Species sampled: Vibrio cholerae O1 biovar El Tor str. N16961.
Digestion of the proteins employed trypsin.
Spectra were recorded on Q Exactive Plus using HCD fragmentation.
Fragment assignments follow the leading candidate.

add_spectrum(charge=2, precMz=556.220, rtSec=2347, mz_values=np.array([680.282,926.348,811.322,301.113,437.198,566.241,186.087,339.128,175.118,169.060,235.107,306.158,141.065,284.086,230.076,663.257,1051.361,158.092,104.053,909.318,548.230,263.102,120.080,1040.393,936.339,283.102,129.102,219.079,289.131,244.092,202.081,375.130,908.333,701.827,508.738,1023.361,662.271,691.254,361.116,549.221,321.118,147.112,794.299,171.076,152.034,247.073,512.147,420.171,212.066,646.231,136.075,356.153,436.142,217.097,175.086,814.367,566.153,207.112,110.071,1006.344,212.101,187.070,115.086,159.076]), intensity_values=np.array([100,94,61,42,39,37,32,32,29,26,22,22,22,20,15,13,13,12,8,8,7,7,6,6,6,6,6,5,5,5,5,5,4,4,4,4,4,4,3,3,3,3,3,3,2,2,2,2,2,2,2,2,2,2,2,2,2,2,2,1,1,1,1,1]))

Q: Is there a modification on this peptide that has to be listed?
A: None.

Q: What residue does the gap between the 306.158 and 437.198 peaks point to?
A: The observed gap, 131.040, agrees with the residue mass of methionine (M), 131.040.

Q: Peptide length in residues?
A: The peptide has 9 residues.

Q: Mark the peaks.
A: y1 175.12, y2 306.16, y3 437.20, y4 566.24, y5 680.28, y6 811.32, y7 926.35, y8 1040.39, b2 186.09, b3 301.11, y2-NH3 289.13, y3-NH3 420.17, y4-H2O 548.23, y5-H2O 662.27, y5-NH3 663.26, y6-NH3 794.30, y7-H2O 908.33, y7-NH3 909.32, y8-NH3 1023.36, b2-NH3 169.06, b3-H2O 283.10, b3-NH3 284.09, a2 158.09, internal-ND-CO 202.08, internal-DM-CO 219.08, internal-ND 230.08, internal-NE 244.09, internal-DM 247.07, internal-NDM 361.12, internal-MNE 375.13, immonium M 104.05

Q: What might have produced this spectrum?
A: ANDMNEMMR, probability 0.99

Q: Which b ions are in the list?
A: b2 and b3.